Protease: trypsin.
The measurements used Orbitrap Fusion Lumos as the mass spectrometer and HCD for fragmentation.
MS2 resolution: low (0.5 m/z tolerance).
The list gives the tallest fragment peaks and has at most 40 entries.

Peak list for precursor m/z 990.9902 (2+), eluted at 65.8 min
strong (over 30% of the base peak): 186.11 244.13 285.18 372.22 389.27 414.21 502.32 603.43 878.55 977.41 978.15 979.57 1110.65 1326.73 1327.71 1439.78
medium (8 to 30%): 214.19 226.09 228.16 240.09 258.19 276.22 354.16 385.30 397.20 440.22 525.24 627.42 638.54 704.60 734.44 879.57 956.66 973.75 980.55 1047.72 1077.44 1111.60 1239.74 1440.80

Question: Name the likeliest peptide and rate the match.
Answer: GLNEQLSEMTGSMTLLEK
Reliability: secure, 99%

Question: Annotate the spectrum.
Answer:
258.19 → y2-H2O
276.22 → y2
285.18 → b3
389.27 → y3
397.20 → b4-NH3
414.21 → b4
502.32 → y4
525.24 → b5-NH3
603.43 → y5
627.42 → a6
734.44 → y6
878.55 → y8
879.57 → y8 M+1
979.57 → y9
980.55 → y9 M+1
1110.65 → y10
1111.60 → y10 M+1
1239.74 → y11
1326.73 → y12
1327.71 → y12 M+1
1439.78 → y13
1440.80 → y13 M+1

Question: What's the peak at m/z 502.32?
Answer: What appears at m/z 502.32 is y4, namely the last 4 residues (LLEK), charge 1+.

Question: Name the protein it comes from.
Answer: IF rod domain-containing protein (Tb11.52.0008, Q382P4), residues 614 to 631.

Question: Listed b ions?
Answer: b3 and b4.